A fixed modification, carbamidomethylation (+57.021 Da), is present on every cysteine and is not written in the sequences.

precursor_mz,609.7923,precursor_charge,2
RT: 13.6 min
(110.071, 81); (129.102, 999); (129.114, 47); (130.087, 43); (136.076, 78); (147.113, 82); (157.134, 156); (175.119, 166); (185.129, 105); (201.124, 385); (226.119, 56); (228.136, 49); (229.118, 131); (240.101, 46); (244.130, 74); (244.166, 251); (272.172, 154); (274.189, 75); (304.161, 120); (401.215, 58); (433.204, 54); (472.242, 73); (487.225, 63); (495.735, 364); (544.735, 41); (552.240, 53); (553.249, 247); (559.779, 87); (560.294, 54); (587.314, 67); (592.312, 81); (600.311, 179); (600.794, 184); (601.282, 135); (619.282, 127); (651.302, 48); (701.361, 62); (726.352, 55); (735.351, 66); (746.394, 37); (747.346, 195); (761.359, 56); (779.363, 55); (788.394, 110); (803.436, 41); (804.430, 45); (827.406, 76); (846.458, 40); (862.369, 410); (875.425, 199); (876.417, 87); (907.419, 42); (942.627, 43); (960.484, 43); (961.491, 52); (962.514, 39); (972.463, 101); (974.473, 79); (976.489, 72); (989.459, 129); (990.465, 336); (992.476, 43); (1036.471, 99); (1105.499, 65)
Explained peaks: {"129.114": "immonium R", "175.119": "y(1)", "201.124": "a(2)", "229.118": "b(2)", "272.172": "y(2)", "401.215": "y(3)", "587.314": "y(5)", "701.361": "y(6)", "788.394": "y(7)", "875.425": "y(8)", "989.459": "y(9)", "990.465": "y(9) iso1"}
Ranked matches: {"DLNSSNSVEPR via the M+1 peak": "90%", "DLYTSTEHPR": "10%"}
More than one peptide fits the precursor and some of the fragments.
Mods: none; Formula: C48H80N16O21; Theoretical neutral mass: 1216.5684 Da; Explained intensity: 24%; Backbone bonds with an ion: 8 of 10; Neutral mass: 1217.570 Da (M+1 peak); Order not fixed by the main ion series: D1-L2, S7-V8

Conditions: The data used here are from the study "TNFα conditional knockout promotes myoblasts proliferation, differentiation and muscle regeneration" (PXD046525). Taxonomy: Mus musculus. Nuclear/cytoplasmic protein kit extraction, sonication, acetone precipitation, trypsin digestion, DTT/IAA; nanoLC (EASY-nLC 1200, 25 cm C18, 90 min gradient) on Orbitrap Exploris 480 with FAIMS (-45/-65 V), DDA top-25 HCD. Recorded for this sample: material: primary myoblasts; genotype: floxed control (Tnf flox); time: 2 days differentiation; extract: cytoplasmic protein fraction. Enzymatic digestion was performed using trypsin. Peptides were fragmented with HCD and the spectra were recorded on Orbitrap Exploris 480.